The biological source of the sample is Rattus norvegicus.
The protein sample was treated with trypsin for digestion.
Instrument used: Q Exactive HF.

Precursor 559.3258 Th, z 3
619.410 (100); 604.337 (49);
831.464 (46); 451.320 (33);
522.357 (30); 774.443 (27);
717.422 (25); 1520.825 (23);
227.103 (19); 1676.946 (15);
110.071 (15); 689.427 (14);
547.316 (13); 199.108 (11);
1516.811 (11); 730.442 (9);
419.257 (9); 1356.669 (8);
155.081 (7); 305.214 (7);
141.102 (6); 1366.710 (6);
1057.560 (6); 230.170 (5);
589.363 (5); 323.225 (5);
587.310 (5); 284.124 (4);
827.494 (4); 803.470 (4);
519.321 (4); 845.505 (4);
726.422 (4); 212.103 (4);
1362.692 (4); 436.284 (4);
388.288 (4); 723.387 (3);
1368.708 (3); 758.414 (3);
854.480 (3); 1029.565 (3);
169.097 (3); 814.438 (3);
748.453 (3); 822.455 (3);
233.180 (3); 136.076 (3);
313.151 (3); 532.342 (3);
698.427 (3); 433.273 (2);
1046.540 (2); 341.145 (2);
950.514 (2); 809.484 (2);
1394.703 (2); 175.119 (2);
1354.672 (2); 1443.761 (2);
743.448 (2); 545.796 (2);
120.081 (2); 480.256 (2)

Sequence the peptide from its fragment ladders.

The 3+ precursor at m/z 559.3258 corresponds to a neutral mass of 1674.956 Da.

The y ladder begins at 19.018 (water plus a proton) and is read from the C-terminus:
y1 451.320: +432.302 = K(+304.21)
y2 522.357: +71.037 = A
y3 619.410: +97.053 = P
y4 748.453: +129.043 = E
y5 845.505: +97.052 = P
Last y -> MH+ (whole peptide): 830.46 = residues left unassigned

b series, read from the N-terminus, starting from a proton (1.007):
b1 419.257: +418.250 = N with the terminal +304.21
b2 547.316: +128.059 = Q
b3 604.337: +57.021 = G
b4 717.422: +113.085 = L/I
b5 774.443: +57.021 = G
b6 831.464: +57.021 = G
b8 1057.560: +226.096 = a gap (could be E + P, in either order)
Beyond the last b ion, up to the whole peptide (MH+, less water): 600.39 = residues left unassigned

This spectrum was matched to [TMTpro]-NQGLGGPEPAK[TMTpro], which has a computed mass of 1674.955 Da. Note that the steps do not separate L from I.

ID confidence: near certain
Labelled peaks: 451.320 -> y1 | 522.357 -> y2 | 619.410 -> y3 | 748.453 -> y4 | 845.505 -> y5 | 419.257 -> b1 | 547.316 -> b2 | 604.337 -> b3 | 717.422 -> b4 | 774.443 -> b5 | 831.464 -> b6 | 1057.560 -> b8 | 730.442 -> y4-H2O | 827.494 -> y5-H2O | 587.310 -> b3-NH3 | 814.438 -> b6-NH3 | 519.321 -> a2 | 689.427 -> a4 | 803.470 -> a6 | 1029.565 -> a8 | 141.102 -> internal-PA-CO | 155.081 -> internal-GP | 169.097 -> internal-PA | 199.108 -> internal-PE-CO | 212.103 -> internal-GGP | 227.103 -> internal-PE | 284.124 -> internal-GPE | 341.145 -> internal-GGPE | 305.214 -> whole tag